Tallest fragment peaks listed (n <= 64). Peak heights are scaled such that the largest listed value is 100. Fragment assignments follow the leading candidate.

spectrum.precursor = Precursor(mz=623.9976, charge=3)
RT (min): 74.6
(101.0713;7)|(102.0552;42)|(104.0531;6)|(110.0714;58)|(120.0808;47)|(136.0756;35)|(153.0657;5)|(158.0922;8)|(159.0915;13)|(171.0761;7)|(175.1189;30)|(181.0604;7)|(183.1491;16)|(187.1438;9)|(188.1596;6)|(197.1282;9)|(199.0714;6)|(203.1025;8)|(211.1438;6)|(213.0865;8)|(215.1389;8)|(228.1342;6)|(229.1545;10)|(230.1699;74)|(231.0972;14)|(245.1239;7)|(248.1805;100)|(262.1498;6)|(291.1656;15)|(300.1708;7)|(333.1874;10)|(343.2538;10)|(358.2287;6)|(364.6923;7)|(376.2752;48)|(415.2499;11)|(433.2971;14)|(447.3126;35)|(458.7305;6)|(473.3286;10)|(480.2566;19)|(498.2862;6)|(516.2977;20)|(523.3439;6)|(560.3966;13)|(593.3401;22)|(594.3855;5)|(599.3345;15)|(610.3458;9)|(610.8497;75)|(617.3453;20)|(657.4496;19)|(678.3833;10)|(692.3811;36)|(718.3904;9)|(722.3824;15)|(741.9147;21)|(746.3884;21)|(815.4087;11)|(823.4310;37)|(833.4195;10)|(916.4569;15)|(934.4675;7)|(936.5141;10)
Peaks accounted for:
y1	175.1189
y2	262.1498
y3	333.1874
y4	480.2566
y5	593.3401
y6	722.3824
y7	823.4310
y8	936.5141
b2	358.2287
b3	415.2499
b4	516.2977
b5	617.3453
b6	746.3884
b7	833.4195
b8	934.4675
y1-NH3	158.0922
y2-NH3	245.1239
b4-H2O	498.2862
b5-H2O	599.3345
b7-H2O	815.4087
b8-H2O	916.4569
a6	718.3904
E immonium	102.0552
F immonium	120.0808
tag ion	230.1699
Matches: {"[+229.1629]-GAGTTESTLTEIFASR": "99%"}
PTMs: a TMT 6/10/11-plex tag on the N-terminus
Chemical formula: C77[13C]4H133N20[15N]O29
Cleavages seen: 14 of 15
Source protein: Annexin (anxa3b, I3J7N1)
Protein positions: 120-135
Taxon: Oreochromis niloticus
Precursor neutral mass: 1868.971 Da
Order not shown by the fragments: G1-A2

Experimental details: Species: Oreochromis niloticus niloticus. Experimental condition: fraction: 10. The peptides result from digestion with trypsin. Data were collected with HCD fragmentation on Q Exactive.